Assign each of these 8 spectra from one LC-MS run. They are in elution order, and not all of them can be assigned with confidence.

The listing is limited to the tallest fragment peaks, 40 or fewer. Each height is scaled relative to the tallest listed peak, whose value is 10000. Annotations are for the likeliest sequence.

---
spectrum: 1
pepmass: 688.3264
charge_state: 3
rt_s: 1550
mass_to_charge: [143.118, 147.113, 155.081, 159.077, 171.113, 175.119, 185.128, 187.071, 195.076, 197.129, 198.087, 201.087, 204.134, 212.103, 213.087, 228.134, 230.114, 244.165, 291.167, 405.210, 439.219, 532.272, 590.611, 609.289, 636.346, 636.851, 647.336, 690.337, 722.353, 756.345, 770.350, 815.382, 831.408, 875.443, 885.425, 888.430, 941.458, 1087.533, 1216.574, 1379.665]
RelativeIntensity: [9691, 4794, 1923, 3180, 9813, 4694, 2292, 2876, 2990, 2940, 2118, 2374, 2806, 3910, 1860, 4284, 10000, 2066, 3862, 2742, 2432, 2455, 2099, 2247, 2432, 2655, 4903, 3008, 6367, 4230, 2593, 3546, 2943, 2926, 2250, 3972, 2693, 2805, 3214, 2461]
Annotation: y1 +K at 147.113, y2 +G at 204.134, y3 +S at 291.167, y4 +N at 405.210, y6 +EL at 647.336, y8 +VE at 875.443, b2 +VA at 171.113, b3 +G at 228.134, a2 at 143.118, internal-AGT-H2O at 212.103, internal-AGT at 230.114
Peptide: VAGTGEGGLEEM[+57.0215]VEELNSGK
Confidence in the match: outside chance, 20%
Other possibilities: [+57.0215]-VAGTGEGGLEEMVEELNSGK (outside chance, 10%); something else (favoured, 70%)

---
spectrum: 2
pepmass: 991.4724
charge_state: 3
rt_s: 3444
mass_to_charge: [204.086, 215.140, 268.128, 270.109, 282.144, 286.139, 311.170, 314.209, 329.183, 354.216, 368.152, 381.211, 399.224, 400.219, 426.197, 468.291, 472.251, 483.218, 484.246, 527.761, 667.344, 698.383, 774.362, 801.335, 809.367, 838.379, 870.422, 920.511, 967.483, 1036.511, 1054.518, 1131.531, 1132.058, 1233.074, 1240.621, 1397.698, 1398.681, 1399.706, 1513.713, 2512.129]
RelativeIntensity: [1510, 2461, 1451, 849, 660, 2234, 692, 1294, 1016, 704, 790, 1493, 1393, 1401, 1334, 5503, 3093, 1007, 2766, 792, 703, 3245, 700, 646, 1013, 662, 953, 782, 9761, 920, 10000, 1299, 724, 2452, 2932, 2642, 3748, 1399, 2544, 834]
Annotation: y8 at 870.422, y9 +P at 967.483, y9++ at 484.246, y10 +S at 1054.518, y10++ at 527.761, y10-H2O at 1036.511
Peptide: RDTPTESSC[+57.0215]AVAAIGTLEGSPPDEPTSPK as its M+2 isotope
Confidence in the match: uncertain, 60%
Other possibilities: something else (uncertain, 40%)

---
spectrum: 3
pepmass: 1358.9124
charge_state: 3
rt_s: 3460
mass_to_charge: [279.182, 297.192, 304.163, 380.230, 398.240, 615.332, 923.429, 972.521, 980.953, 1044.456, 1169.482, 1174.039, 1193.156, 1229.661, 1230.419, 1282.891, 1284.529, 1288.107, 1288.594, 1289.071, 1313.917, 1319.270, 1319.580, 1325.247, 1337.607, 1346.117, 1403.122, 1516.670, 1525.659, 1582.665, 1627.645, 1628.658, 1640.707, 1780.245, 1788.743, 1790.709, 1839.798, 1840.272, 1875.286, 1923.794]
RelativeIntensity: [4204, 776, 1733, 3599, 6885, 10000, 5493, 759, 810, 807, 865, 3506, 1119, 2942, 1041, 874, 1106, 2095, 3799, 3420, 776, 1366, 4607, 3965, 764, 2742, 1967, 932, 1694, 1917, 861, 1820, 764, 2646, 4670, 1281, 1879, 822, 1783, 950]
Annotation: none made
Peptide: not identified

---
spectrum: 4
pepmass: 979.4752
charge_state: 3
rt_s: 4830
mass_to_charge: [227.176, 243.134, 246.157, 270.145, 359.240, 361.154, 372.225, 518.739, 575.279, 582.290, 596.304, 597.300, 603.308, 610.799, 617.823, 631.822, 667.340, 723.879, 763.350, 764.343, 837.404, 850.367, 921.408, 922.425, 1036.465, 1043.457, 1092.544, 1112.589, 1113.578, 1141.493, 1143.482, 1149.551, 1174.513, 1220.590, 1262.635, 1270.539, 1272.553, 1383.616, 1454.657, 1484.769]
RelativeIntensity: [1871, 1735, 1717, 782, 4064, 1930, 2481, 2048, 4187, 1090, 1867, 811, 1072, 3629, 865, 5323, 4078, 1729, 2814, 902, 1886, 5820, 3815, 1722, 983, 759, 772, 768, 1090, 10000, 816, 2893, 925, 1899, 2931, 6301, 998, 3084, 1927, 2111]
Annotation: y5 at 575.279, y11 at 1149.551, y12 +L at 1262.635, y12++ at 631.822
Peptide: AGKSSC[+57.0215]SRVDEVWPNLFIGDAATANNR as its M+1 isotope
Confidence in the match: outside chance, 20%
Other possibilities: AGKSSC[+57.0215]SRVDEVWPN[+0.9840]LFIGDAATANNR (outside chance, 5%); something else (favoured, 75%)

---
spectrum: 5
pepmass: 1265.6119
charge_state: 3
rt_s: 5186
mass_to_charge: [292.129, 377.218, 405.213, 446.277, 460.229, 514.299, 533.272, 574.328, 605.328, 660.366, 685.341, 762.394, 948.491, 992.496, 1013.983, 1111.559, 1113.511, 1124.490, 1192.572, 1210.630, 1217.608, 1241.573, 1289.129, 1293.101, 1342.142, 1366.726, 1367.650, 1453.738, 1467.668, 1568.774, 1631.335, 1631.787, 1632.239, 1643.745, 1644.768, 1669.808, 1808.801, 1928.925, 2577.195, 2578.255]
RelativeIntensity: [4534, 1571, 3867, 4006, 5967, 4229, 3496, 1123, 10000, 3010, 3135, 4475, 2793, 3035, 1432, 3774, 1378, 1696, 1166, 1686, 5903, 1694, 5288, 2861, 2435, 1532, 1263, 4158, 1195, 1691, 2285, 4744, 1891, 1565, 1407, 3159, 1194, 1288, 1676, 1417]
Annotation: y3 +WLK at 446.277, y4 +Q at 574.328, y6 +GM at 762.394, y8 +SV at 948.491, y9 +Y at 1111.559, y10 +V at 1210.630, y12 +GV at 1366.726, y13 +S at 1453.738, y14 +D at 1568.774, y15 +T at 1669.808, y17 +C[+57.0215]V at 1928.925, y23 at 2577.195, y23++ at 1289.129, b4 at 405.213, b5 +Q at 533.272, b9 at 992.496, b11 +PQ at 1217.608, b25++ at 1342.142, a4 at 377.218, internal-YQ at 292.129, internal-PQPH at 460.229, internal-PQPHPQ at 685.341
Peptide: AAVYQPQPHPQPPPYGHC[+57.0215]VTDSGVVYSVGMQWLK as its M+1 isotope
Confidence in the match: probable, 85%
Other possibilities: something else (outside chance, 15%)

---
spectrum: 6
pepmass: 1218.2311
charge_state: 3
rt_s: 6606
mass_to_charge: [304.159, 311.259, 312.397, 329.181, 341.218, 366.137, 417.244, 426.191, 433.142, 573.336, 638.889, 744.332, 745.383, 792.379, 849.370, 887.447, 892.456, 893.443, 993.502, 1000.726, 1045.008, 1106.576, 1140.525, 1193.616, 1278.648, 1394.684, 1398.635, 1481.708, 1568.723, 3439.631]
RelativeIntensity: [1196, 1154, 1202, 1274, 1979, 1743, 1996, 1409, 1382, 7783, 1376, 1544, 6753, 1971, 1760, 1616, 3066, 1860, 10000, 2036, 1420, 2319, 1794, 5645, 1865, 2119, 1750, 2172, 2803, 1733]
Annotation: y2 +ER at 304.159, y3 +L at 417.244, y5 +GV at 573.336, y7 +GD at 745.383, y8 +F at 892.456, y9 +T at 993.502, y10 +L at 1106.576, y11 +S at 1193.616, y13 +SN at 1394.684, y14 +S at 1481.708, internal-LNT at 329.181, internal-ILN at 341.218
Peptide: ADEC[+57.0215]STWIFHGSYSILNTSSSNSLTFGDGVLER as its M+2 isotope
Confidence in the match: probable, 85%
Other possibilities: ADEC[+57.0215]STWIFHGSYSILN[+0.9840]TSSSNSLTFGDGVLER as its M+1 isotope (outside chance, 5%)

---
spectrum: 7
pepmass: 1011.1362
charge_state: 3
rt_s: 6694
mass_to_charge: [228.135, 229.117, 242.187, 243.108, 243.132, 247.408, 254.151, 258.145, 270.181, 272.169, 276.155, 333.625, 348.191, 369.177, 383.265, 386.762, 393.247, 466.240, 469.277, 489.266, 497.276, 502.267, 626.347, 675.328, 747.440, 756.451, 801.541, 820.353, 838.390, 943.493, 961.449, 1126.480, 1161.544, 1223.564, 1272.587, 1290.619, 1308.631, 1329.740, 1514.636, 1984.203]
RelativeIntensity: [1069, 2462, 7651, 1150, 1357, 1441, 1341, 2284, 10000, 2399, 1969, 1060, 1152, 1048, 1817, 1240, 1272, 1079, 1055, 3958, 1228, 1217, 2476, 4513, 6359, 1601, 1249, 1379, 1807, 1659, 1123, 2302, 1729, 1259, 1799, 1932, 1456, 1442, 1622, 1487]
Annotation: y2 +EK at 276.155, y4 +NV at 489.266, y6 +GE at 675.328, y7 +Y at 838.390, y9 +C[+57.0215]Q at 1126.480, y12 +DC[+57.0215]L at 1514.636, b9 at 961.449, b11 +LS at 1161.544, b12 +E at 1290.619, y2-H2O at 258.145, b12-H2O at 1272.587
Peptide: TKEAATTEELSELLDC[+57.0215]LC[+57.0215]QYGENVEK as its M+1 isotope
Confidence in the match: probable, 90%

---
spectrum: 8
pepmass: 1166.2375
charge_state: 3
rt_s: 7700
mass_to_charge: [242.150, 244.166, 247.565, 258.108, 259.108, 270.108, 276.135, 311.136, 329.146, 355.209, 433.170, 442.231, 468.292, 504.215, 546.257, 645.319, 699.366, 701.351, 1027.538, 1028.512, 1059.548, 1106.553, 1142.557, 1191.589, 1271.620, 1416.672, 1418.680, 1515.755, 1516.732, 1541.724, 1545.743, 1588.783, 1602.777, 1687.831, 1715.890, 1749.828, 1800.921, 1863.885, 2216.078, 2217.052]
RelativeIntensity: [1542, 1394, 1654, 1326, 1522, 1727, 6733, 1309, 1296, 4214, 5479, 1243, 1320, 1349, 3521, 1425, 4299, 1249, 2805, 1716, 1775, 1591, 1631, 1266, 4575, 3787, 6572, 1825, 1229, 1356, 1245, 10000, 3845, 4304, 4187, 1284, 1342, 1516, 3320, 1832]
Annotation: y3 +HAK at 355.209, y4 +I at 468.292, y6 +C[+57.0215]A at 699.366, y9 +TNL at 1027.538, y10 +D at 1142.557, y11 +E at 1271.620, y12 +F at 1418.680, y14 +GL at 1588.783, y15 +V at 1687.831, y16 +L at 1800.921, b2 +FQ at 276.135, y28-NH3++ at 1515.755, y30-NH3++ at 1602.777, b2-NH3 at 259.108, b4-NH3 at 433.170, b5-NH3 at 504.215
Peptide: FQSSAVMALQ[-17.0265]EASEAYLVGLFEDTNLC[+57.0215]AIHAK
Confidence in the match: outside chance, 20%
Other possibilities: FQ[-17.0265]SSAVMALQEASEAYLVGLFEDTNLC[+57.0215]AIHAK (outside chance, 5%); something else (favoured, 75%)

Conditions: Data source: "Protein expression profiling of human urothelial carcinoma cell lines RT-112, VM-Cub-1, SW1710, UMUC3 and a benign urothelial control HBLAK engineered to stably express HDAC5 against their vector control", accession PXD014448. organism=Homo sapiens. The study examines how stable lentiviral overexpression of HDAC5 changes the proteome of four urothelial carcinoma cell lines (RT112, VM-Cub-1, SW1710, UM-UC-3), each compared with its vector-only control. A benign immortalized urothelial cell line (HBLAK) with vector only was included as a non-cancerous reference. Recorded for this sample: strain: SW1710; material: cultured cells; genotype: empty vector control; health: urothelial carcinoma; medium: DMEM GlutaMAX with 10% fetal calf serum. The proteins underwent trypsin digestion. Recorded with HCD fragmentation (instrument: Q Exactive).